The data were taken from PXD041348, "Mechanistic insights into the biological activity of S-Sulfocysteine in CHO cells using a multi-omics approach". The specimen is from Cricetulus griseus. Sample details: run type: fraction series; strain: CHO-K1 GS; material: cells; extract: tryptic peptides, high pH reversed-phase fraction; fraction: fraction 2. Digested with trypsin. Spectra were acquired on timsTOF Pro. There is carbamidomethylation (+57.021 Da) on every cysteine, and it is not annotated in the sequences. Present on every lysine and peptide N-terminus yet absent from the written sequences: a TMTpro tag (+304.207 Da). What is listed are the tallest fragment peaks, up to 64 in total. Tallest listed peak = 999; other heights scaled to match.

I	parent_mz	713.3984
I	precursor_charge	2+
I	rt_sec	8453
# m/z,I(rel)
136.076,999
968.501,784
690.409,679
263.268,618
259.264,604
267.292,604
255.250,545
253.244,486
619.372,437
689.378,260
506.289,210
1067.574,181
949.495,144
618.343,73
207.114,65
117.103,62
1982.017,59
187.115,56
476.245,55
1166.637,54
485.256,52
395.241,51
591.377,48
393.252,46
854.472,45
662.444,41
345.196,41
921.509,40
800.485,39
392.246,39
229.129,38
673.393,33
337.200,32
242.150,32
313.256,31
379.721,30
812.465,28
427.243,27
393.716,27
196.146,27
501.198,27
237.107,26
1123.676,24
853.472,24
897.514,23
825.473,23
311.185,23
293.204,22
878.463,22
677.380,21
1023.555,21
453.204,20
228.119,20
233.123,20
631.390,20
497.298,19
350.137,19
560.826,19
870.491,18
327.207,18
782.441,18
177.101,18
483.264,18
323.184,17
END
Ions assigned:
b1+ +S	392.246
b2+ +N	506.289
b3+ +L	619.372
b4+ +A	690.409
b5+ +Y	853.472
b6+ +D	968.501
b7+ +V	1067.574
b8+ +V	1166.637
y2-H2O+	242.150
a3+	591.377
a5+	825.473
int(AYD)	350.137
immonium Y	136.076
Proposed peptides:
1) SNLAYDVVQL	70%
2) SNIAYDVVQL	30%
Precursor neutral mass: 1424.782 Da